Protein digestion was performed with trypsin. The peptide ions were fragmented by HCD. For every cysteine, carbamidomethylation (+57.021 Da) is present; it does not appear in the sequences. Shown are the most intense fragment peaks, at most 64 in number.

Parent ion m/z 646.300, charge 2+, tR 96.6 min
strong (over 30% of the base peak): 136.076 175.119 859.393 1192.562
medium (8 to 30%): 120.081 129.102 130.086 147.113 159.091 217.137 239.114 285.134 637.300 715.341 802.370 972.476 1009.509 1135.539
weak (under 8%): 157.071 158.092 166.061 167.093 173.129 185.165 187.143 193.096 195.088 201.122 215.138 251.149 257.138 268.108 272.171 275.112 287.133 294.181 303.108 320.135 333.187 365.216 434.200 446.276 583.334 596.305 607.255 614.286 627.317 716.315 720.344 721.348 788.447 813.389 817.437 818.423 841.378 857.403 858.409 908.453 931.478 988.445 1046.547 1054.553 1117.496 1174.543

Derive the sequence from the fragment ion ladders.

Precursor: m/z 646.300; charge: 2+; neutral mass: 1290.585 Da.

y series from the C-terminal end, starting value H2O + H+ (19.018):
y1 175.119: +156.101 = R
y 614.286: +439.167 = unidentified residues
y 715.341: +101.055 = T
y 802.370: +87.029 = S
y 859.393: +57.023 = G
y 972.476: +113.083 = L/I
y 1135.539: +163.063 = Y
y 1192.562: +57.023 = G
The gap from the last y ion to the whole peptide (MH+) is 99.03, which corresponds to G with the terminal +42.01

From the N-terminus, the b series, with one proton (1.007) as its origin:
b 841.378: +840.371 = unidentified residues
b 988.445: +147.067 = F
Last b ion to whole peptide (MH+, less water): 285.14 = a gap that may be E + R, or V + W (this step gives no order)

Between the cleavages of b 841.378 and y 614.286, by the precursor mass: 163.06 = Y
Between the cleavages of b 988.445 and y 175.119, by the precursor mass: 129.04 = E

Answer: the peptide is (ac)-GGYIGSTYFER, with calculated mass 1290.588 Da. Note that the steps do not separate L from I.

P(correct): 99%
Interpreted peaks:
mz,ion
120.081,imm. F
136.076,imm. Y
158.092,y1-NH3
175.119,y1
287.133,y2-NH3
434.200,y3-NH3
614.286,y4
637.300,parent-H2O++
715.341,y5
802.370,y6
841.378,b8
859.393,y7
972.476,y8
988.445,b9
1135.539,y9
1174.543,y10-H2O
1192.562,y10